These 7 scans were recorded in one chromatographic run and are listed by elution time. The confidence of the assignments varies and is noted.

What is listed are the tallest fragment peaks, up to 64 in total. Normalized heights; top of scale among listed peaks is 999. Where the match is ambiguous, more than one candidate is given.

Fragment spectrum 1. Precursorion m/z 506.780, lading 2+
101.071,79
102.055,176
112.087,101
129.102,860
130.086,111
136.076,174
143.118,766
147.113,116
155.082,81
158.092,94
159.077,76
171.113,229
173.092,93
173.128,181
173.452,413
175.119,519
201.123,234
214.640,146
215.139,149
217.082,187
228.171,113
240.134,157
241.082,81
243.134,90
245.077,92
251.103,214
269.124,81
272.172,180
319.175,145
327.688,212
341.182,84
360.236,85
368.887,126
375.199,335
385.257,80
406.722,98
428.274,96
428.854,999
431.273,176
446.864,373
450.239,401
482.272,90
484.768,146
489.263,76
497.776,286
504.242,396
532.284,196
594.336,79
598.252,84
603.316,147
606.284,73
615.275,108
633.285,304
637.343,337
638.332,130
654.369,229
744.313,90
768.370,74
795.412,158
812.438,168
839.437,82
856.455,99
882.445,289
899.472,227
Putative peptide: ISGTPERPR (confident)
Chemical formula: C42H73N15O14 | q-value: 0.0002 | Precursor neutral mass: 1011.545 Da
What each peak is:
ion	m/z
y1	175.119
y8 2+	450.239
y5-NH3	637.343
y8-NH3	882.445
precursor-H2O 2+	497.776
b2	201.123
y5	654.369
y8	899.472
y5 2+	327.688
a2	173.128
y2	272.172
imm(E)	102.055
y7	812.438
y7-NH3	795.412
b3-H2O	240.134
y5-NH3 2+	319.175
imm(R-NH3)	112.087
y7 2+	406.722
y3	428.274
y1-NH3	158.092
b4-H2O	341.182

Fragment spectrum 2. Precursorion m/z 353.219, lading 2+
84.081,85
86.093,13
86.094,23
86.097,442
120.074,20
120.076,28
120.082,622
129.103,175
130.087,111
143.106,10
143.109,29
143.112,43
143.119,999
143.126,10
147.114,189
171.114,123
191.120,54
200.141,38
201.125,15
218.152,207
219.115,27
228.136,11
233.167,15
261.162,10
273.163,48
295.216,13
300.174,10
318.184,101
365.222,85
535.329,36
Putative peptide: GIGLFAK (confident)
Chemical formula: C34H56N8O8 | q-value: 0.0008 | Precursor neutral mass: 704.423 Da
What each peak is:
ion	m/z
a2	143.119
imm(F)	120.082
imm(L/I)	86.097
y2	218.152
y1	147.114
y1-H2O	129.103
b2	171.114
y1-NH3	130.087
int GLF	318.184
imm(K-NH3)	84.081
y3	365.222
int FA-CO	191.120
a3	200.141
y5	535.329
int FA	219.115
int LF-CO	233.167
y2-NH3	201.125
b3	228.136
int LF	261.162

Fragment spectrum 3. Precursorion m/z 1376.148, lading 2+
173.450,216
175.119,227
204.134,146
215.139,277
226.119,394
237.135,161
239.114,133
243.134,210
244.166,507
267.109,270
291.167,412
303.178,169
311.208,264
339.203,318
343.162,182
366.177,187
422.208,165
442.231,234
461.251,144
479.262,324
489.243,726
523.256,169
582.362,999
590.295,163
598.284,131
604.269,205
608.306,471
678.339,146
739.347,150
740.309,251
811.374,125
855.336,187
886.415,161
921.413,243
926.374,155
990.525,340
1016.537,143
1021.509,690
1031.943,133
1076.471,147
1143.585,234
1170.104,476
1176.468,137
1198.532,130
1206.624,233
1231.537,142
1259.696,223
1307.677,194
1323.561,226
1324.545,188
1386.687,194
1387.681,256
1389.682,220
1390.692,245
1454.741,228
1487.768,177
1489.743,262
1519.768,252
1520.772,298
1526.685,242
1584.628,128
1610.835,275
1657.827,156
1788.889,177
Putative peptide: SDYDESGINLHTC[Carbamidomethyl]PIC[Carbamidomethyl]LGHPGALPK (tentative)
Precursor neutral mass: 2750.281 Da
What each peak is:
ion	m/z
y6	582.362
y2	244.166
y18-H2O 2+	990.525
y14	1520.772
y12	1259.696
y15	1657.827

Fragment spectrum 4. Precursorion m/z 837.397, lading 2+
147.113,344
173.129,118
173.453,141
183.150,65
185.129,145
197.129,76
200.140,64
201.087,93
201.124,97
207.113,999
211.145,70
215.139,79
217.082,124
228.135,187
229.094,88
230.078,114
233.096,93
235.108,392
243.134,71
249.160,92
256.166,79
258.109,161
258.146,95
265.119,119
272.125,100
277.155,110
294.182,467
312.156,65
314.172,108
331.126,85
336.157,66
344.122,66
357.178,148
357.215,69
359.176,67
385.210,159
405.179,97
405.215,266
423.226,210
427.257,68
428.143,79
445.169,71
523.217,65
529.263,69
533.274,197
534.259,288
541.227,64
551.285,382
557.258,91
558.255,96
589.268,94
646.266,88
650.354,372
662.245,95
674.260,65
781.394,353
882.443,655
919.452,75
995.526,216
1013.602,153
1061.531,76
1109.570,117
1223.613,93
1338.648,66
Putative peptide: AYTDNNLTMVQEFK (confident)
Chemical formula: C73H112N18O25S | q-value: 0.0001 | Precursor neutral mass: 1672.779 Da
What each peak is:
ion	m/z
a2	207.113
y7	882.443
y2	294.182
b2	235.108
y4	551.285
y5	650.354
y6	781.394
y1	147.113
y4-NH3	534.259
y3-H2O	405.215
y8	995.526
y3	423.226
y4-H2O	533.274
int NL	228.135
int QE	258.109
int VQE	357.178
int TD	217.082
int YT	265.119
y9	1109.570
int DN	230.078
y2-NH3	277.155
int QEF	405.179
b6-NH3	662.245
y10	1223.613
int TM	233.096
int NN	229.094
int TDN	331.126
int LT	215.139
int LT-H2O	197.129
int TDNN	445.169
int MVQ	359.176
y11	1338.648
int DNN	344.122
b3	336.157
int NL-CO	200.140

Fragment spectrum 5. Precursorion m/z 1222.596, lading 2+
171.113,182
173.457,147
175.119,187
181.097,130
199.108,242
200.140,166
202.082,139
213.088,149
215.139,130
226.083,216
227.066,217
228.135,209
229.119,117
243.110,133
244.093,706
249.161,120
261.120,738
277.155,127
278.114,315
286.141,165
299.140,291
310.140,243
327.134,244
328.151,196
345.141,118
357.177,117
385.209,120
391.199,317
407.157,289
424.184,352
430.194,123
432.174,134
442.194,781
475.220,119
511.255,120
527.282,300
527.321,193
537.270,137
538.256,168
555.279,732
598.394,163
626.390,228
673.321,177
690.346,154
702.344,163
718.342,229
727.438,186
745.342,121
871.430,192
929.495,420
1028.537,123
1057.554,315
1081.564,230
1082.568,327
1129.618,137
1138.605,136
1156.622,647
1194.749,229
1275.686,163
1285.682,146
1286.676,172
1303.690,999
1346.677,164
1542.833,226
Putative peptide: KLGIDVTSDQVFPTENLYYNQ (fairly confident)
Chemical formula: C110H166N26O37 | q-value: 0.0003 | Precursor neutral mass: 2443.177 Da
What each peak is:
ion	m/z
b12	1303.690
int PTEN	442.194
y2	261.120
int PTENL	555.279
y2-NH3	244.093
b11	1156.622
b9	929.495
y3	424.184
int NLY	391.199
b10	1057.554
y3-NH3	407.157
int PTE-H2O	310.140
int PTENLY	718.342
b6	626.390
int PTE	328.151
b5	527.321
b7	727.438
b12-NH3	1286.676
int GID	286.141
a6	598.394
b12-H2O	1285.682
b11-H2O	1138.605
int TSDQ	432.174
y2-H2O	243.110
int SDQV	430.194
int GIDV	385.209
int FPTE	475.220
int TEN	345.141
int ENL	357.177

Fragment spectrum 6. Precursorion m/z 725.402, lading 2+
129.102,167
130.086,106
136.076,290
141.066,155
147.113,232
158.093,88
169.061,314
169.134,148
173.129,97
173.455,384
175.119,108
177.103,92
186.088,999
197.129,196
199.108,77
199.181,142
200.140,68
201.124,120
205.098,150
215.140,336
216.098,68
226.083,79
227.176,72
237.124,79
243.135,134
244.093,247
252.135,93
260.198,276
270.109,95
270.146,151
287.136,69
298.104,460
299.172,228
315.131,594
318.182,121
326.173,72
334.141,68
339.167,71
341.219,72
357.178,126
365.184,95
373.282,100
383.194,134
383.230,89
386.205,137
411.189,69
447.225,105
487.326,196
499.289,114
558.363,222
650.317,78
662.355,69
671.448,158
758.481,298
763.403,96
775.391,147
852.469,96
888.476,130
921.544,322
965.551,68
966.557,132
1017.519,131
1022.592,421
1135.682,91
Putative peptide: ANELTYSLANILK (confident)
Chemical formula: C65H108N16O21 | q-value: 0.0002 | Precursor neutral mass: 1448.789 Da
What each peak is:
ion	m/z
b2	186.088
b3	315.131
b3-NH3	298.104
y9	1022.592
int LT	215.140
y8	921.544
b2-NH3	169.061
y7	758.481
imm(Y)	136.076
y2	260.198
int NE	244.093
y1	147.113
int LAN	299.172
y5	558.363
y4	487.326
int LT-H2O	197.129
y1-H2O	129.102
y6	671.448
int IL-CO	199.181
int SLAN	386.205
int EL	243.135
int NEL	357.178
int SL	201.124
y1-NH3	130.086
y3	373.282
int SL-CO	173.129
y10	1135.682
a2	158.093
int NE-H2O	226.083
int NIL	341.219
int IL	227.176
int NEL-H2O	339.167
a3	287.136
b4-NH3	411.189
int NE-CO	216.098

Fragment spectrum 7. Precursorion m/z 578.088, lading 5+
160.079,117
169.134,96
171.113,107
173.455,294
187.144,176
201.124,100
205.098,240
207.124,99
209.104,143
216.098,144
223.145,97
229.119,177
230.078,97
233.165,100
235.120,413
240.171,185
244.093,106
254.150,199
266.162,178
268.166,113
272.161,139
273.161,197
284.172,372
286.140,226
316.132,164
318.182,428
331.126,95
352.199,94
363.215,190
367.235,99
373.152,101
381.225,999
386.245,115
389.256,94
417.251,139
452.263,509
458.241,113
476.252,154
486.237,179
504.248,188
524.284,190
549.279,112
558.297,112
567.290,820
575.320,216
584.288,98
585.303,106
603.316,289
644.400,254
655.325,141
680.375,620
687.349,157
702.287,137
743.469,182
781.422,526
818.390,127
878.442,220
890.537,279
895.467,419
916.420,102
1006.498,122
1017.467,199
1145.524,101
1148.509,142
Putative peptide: FGIVEGLMTTIHAYTNDQNTLDAPHK (fairly confident)
Chemical formula: C127H196N34O41S | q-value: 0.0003 | Precursor neutral mass: 2885.404 Da
What each peak is:
ion	m/z
y3	381.225
y5	567.290
y6	680.375
y7	781.422
y4	452.263
b3	318.182
y8	895.467
int PH	235.120
y2	284.172
b6	603.316
b2	205.098
int VEG	286.140
y8-NH3	878.442
a6	575.320
y3-H2O	363.215
y2-H2O	266.162
int VE	229.119
int TN	216.098
int HA	209.104
b4	417.251
y9-NH3	1006.498
y5-H2O	549.279
int GI	171.113
b6-H2O	585.303
int DQ	244.093
int VE-CO	201.124
int PH-CO	207.124
int ND	230.078
int TND	331.126
int TIH	352.199
a4	389.256

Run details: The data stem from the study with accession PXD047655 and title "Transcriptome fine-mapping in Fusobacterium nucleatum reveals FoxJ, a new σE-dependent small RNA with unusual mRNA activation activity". The sample was taken from Fusobacterium nucleatum subsp. nucleatum ATCC 23726. Sample details: strain: ATCC 23726; material: cells; genome: NZ_CP028109.1. Proteins were cut into peptides with trypsin. The fragmentation method was HCD, and the measurements were made on Orbitrap Fusion.